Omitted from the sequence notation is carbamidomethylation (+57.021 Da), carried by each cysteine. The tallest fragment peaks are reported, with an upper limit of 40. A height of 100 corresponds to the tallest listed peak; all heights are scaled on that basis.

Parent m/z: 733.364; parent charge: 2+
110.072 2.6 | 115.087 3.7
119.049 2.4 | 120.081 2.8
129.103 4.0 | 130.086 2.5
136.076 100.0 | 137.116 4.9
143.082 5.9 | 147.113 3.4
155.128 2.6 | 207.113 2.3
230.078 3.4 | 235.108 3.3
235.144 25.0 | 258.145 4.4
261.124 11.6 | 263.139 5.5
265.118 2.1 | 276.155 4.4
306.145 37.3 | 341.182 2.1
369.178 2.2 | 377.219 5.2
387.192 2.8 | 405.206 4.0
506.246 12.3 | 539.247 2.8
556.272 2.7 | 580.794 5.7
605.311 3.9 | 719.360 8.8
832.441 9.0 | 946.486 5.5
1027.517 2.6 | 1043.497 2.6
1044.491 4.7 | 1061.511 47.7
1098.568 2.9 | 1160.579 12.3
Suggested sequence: AAYVN(deam)NLNVTEEK, probability 95%
Molecular formula: C63H100N16O24
Explained intensity: 72%
Cleavages seen: 9 of 12
Taxon: Homo sapiens
Identified fragments:
110.072 2.6 (none) | 115.087 3.7 (a2)
119.049 2.4 (none) | 120.081 2.8 (none)
129.103 4.0 (y1-H2O) | 130.086 2.5 (y1-NH3)
136.076 100.0 (Y immonium) | 137.116 4.9 (none)
143.082 5.9 (b2) | 147.113 3.4 (y1)
155.128 2.6 (none) | 207.113 2.3 (internal AY-CO)
230.078 3.4 (internal N(deam)N) | 235.108 3.3 (internal AY)
235.144 25.0 (internal YV-CO) | 258.145 4.4 (y2-H2O)
261.124 11.6 (none) | 263.139 5.5 (internal YV)
265.118 2.1 (none) | 276.155 4.4 (y2)
306.145 37.3 (b3) | 341.182 2.1 (none)
369.178 2.2 (none) | 377.219 5.2 (none)
387.192 2.8 (y3-H2O) | 405.206 4.0 (none)
506.246 12.3 (y4) | 539.247 2.8 (none)
556.272 2.7 (none) | 580.794 5.7 (y10++)
605.311 3.9 (y5) | 719.360 8.8 (y6)
832.441 9.0 (y7) | 946.486 5.5 (y8)
1027.517 2.6 (none) | 1043.497 2.6 (none)
1044.491 4.7 (b10-NH3) | 1061.511 47.7 (none)
1098.568 2.9 (none) | 1160.579 12.3 (y10)

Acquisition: Material from Homo sapiens was analysed. The sample: material: formalin-fixed paraffin-embedded tumor tissue; clinical group: diffuse large B-cell lymphoma; mixed: patient tumor and super-SILAC cell line standard; extract: tryptic peptides, strong anion exchange fractionation. The experiment used HCD for fragmentation.